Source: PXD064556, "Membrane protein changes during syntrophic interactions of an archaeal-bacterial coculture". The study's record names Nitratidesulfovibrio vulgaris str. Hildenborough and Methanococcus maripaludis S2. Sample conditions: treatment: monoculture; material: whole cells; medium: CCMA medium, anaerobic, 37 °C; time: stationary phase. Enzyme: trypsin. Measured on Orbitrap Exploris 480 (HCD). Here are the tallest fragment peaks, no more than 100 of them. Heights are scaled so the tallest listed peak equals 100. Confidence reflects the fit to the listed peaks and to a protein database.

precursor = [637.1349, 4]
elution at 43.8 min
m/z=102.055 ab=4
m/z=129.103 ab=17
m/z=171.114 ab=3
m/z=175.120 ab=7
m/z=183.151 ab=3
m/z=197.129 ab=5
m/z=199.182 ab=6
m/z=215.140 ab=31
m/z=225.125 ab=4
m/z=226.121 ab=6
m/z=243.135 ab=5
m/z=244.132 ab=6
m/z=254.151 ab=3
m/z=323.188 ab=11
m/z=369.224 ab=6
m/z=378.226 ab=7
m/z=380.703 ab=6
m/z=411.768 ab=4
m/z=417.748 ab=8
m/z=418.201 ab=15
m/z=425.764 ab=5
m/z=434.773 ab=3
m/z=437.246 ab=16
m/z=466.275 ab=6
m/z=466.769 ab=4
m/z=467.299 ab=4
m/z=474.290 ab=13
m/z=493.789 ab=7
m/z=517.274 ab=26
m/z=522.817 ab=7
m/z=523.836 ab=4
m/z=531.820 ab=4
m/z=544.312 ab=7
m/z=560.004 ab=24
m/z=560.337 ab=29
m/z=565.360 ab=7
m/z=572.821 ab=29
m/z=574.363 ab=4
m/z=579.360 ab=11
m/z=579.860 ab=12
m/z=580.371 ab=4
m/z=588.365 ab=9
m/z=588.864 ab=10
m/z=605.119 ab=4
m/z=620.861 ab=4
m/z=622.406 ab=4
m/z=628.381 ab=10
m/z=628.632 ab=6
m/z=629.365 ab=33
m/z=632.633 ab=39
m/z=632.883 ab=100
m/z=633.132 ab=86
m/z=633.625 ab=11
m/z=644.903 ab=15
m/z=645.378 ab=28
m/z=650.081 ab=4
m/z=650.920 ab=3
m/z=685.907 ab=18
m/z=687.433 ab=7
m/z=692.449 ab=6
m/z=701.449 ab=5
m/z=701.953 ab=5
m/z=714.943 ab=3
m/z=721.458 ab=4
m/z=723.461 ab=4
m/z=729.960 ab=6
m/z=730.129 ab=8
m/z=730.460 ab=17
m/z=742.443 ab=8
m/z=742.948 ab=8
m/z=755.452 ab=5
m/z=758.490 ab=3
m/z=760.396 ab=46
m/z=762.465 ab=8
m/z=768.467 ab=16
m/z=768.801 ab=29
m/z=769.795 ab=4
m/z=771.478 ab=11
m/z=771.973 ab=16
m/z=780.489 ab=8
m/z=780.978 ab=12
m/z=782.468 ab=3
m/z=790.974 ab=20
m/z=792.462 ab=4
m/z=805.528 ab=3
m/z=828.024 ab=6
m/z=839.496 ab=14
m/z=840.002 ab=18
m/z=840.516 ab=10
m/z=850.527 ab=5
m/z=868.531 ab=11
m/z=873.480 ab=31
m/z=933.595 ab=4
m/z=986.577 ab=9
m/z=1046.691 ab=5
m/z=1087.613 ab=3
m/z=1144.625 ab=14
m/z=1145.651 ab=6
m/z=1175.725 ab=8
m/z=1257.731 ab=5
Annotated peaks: 175.120 -> y1 | 418.201 -> y3 | 517.274 -> y4 | 645.378 -> y5 | 323.188 -> y5++ | 760.396 -> y6 | 380.703 -> y6++ | 873.480 -> y7 | 437.246 -> y7++ | 986.577 -> y8 | 493.789 -> y8++ | 1087.613 -> y9 | 544.312 -> y9++ | 1144.625 -> y10 | 572.821 -> y10++ | 1257.731 -> y11 | 629.365 -> y11++ | 685.907 -> y12++ | 742.443 -> y13++ | 790.974 -> y14++ | 839.496 -> y15++ | 560.004 -> y15+++ | 687.433 -> y18+++ | 730.129 -> y19+++ | 768.467 -> y20+++ | 243.135 -> b2 | 755.452 -> b6 | 378.226 -> b6++ | 868.531 -> b7 | 434.773 -> b7++ | 531.820 -> b9++ | 1175.725 -> b10 | 588.365 -> b10++ | 644.903 -> b11++ | 701.449 -> b12++ | 729.960 -> b13++ | 780.489 -> b14++ | 620.861 -> y11-NH3++ | 782.468 -> y14-NH3++ | 225.125 -> b2-H2O | 369.224 -> b6-H2O++ | 850.527 -> b7-H2O | 425.764 -> b7-H2O++ | 474.290 -> b8-H2O++ | 522.817 -> b9-H2O++ | 579.360 -> b10-H2O++ | 579.860 -> b10-NH3++ | 692.449 -> b12-H2O++ | 721.458 -> b13-NH3++ | 771.478 -> b14-H2O++ | 771.973 -> b14-NH3++ | 828.024 -> b15-H2O++ | 102.055 -> a1 | 215.140 -> a2 | 632.633 -> prec-H2O++++ | 632.883 -> prec-NH3++++ | 171.114 -> internal LG | 244.132 -> internal DK | 560.337 -> y15+++ M+1 | 588.864 -> b10++ M+1 | 633.132 -> prec-NH3++++ M+1 | 701.953 -> b12++ M+1 | 730.460 -> y19+++ M+1 | 742.948 -> y13++ M+1 | 768.801 -> y20+++ M+1 | 840.002 -> y15++ M+1
Shortlist:
1. ELDKLRIPPLILGTILDKVNER, confident
Molecular formula: C115H201N31O33 | Theoretical neutral mass: 2544.5003 Da | Mass error: +4.0 ppm | Bond coverage: 18 of 21 | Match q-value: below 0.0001 | Protein: Proteasome-activating nucleotidase (pan, Q6LWR0) | Position in protein: 61-82 | Organism: Methanococcus maripaludis | Measured neutral mass: 2544.510 Da | Order taken from the database: E1-L2, L5-R6, N20-E21